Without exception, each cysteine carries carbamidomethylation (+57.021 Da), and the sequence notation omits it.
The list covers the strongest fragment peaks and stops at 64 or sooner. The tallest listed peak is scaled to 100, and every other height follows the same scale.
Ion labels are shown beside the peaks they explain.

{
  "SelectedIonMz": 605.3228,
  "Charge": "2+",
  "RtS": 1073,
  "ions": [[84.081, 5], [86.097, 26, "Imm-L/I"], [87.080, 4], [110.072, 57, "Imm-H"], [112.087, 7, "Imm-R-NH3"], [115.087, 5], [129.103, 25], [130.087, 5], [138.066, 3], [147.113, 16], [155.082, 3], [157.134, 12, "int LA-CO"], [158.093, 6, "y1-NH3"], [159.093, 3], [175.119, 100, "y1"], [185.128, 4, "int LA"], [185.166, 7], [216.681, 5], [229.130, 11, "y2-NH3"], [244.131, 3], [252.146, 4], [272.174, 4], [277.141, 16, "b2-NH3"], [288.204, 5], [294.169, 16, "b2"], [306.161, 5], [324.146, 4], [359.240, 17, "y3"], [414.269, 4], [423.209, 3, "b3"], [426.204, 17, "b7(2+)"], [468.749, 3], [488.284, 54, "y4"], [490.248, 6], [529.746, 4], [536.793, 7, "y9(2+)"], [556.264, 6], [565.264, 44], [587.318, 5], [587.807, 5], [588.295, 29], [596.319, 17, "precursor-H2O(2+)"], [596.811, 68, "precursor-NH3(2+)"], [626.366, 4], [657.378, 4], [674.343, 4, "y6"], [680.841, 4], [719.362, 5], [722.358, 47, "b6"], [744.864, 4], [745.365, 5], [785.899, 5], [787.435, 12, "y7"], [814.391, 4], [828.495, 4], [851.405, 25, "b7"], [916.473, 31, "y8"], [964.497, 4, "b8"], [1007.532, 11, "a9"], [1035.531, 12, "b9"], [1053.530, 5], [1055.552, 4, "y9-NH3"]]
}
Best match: HRELADEIAR - 99%
Modified residues: none | Precursor mass error: +4.0 ppm | Matched intensity: 70% | Protein: Uncharacterized protein (FRAAL2859, Q0RLV1) | Protein positions: 146-155 | Organism: Frankia alni

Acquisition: The sample originates from Frankia alni ACN14a. Recorded for this sample: strain: ACN14a. Proteins were cut into peptides with trypsin. The mass spectrometer used for acquisition was Q Exactive.